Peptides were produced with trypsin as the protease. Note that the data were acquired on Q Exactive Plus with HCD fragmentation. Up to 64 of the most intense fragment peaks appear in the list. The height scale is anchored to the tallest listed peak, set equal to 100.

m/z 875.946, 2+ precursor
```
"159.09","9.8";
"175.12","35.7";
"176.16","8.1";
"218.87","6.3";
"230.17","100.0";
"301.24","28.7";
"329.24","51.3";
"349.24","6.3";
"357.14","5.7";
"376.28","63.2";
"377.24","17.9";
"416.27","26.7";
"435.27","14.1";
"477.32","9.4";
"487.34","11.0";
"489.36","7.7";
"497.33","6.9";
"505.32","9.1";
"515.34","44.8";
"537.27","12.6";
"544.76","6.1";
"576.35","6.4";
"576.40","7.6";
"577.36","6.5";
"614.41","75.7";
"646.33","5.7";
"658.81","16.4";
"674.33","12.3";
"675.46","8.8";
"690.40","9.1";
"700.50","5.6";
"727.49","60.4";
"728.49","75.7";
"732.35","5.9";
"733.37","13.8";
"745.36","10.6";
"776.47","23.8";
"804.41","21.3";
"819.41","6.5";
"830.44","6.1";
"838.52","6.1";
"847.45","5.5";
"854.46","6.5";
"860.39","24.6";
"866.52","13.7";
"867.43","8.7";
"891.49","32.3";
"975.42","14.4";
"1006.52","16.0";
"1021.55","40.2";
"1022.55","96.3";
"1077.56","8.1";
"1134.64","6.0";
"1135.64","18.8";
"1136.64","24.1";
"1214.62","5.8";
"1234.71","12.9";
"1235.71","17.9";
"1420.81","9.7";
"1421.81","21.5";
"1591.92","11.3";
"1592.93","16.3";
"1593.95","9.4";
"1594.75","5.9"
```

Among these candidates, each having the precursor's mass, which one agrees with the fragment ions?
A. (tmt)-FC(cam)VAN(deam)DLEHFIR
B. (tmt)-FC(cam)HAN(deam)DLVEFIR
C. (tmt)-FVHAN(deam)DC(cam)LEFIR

It is B, (tmt)-FC(cam)HAN(deam)DLVEFIR. Matched b and y ions by option: 7 for A, 16 for B and 5 for C.

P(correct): 0.99
Peak annotations: 175.12 -> y1 | 230.17 -> tag ion | 349.24 -> a1 | 377.24 -> b1 | 435.27 -> y3 | 537.27 -> b2 | 544.76 -> b7++ | 646.33 -> a3 | 658.81 -> b9++ | 674.33 -> b3 | 732.35 -> b10++ | 745.36 -> b4 | 776.47 -> y6 | 860.39 -> b5 | 867.43 -> precursor-NH3++ | 891.49 -> y7 | 975.42 -> b6 | 1006.52 -> y8 | 1077.56 -> y9 | 1214.62 -> y10